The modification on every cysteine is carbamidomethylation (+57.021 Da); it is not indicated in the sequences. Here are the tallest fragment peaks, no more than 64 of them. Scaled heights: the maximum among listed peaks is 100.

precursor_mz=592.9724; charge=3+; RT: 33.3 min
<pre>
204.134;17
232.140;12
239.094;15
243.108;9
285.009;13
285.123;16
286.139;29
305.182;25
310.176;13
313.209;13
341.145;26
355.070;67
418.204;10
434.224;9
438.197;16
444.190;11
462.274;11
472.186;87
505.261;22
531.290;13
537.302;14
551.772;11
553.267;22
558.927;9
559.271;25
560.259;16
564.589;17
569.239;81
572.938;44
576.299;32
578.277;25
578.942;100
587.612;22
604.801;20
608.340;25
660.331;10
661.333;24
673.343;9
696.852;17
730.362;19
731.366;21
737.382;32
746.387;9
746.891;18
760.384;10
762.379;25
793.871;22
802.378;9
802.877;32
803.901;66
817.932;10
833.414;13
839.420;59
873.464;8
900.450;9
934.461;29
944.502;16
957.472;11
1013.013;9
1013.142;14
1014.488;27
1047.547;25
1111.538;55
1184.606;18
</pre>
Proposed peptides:
1. VADVAHHITAWAAETGK, confident, 99%
Modifications: none | Intensity explained: 33% | Cleavages seen: 15 of 16 | From protein: Meiotic expression up-regulated protein 6 PH domain-containing protein (CTHT_0073550, G0SHV9) | Observed mass: 1775.895 Da
Assignments: {"y2": 204.134, "y3": 305.182, "y4": 434.224, "y5": 505.261, "y6": 576.299, "y7": 762.379, "y8": 833.414, "y9": 934.461, "y10": 1047.547, "y11": 1184.606, "y12++": 661.333, "y13++": 696.852, "y14++": 746.387, "y15++": 803.901, "y16++": 839.420, "b3": 286.139, "b7": 730.362, "b9": 944.502, "y6-NH3": 559.271, "y14-H2O++": 737.382}

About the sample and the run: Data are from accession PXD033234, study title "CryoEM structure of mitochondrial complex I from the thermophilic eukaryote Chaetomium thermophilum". In terms of species, the sample is from Thermochaetoides thermophila. Sample conditions: material: purified mitochondrial complex I. The protease used was trypsin. Data were collected with HCD fragmentation on Orbitrap Fusion Lumos.